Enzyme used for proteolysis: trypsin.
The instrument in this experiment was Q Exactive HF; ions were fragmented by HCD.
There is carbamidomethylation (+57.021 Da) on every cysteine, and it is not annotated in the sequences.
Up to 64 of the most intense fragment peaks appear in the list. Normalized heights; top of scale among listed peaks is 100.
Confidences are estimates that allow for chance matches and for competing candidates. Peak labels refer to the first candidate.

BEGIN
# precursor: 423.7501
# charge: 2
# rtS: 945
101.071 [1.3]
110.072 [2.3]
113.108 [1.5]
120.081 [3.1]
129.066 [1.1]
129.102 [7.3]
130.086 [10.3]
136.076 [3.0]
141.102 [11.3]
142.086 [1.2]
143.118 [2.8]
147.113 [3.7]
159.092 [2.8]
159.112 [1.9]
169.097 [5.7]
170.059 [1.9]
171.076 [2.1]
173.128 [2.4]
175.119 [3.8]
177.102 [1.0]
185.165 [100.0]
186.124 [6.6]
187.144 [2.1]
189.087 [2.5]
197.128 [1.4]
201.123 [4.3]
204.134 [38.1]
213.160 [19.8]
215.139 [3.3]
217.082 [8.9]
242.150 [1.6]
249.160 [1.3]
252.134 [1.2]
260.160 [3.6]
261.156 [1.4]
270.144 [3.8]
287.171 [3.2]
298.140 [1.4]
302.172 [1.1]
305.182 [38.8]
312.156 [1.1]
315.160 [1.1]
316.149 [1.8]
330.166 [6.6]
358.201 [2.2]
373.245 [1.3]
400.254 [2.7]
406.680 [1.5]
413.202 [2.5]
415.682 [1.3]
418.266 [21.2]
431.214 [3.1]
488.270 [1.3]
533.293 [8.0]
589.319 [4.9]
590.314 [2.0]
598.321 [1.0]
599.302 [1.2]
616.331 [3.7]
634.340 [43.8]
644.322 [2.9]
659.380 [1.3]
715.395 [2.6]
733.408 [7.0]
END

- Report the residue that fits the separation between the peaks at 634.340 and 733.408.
  Difference 99.068, in line with valine (V) (residue mass 99.068).

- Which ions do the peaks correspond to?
  147.113 y1 | 418.266 y4 | 634.340 y6 | 733.408 y7 | 213.160 b2 | 129.102 y1-H2O | 130.086 y1-NH3 | 400.254 y4-H2O | 201.123 y4-NH3²⁺ | 488.270 y5-NH3 | 616.331 y6-H2O | 715.395 y7-H2O | 358.201 y7-H2O²⁺ | 185.165 a2 | 187.144 internal TL-CO | 189.087 internal ES-CO | 197.128 internal TL-H2O | 215.139 internal TL | 217.082 internal ES | 298.140 internal VES-H2O | 316.149 internal VES

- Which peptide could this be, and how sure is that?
  * IVESGTLK	95%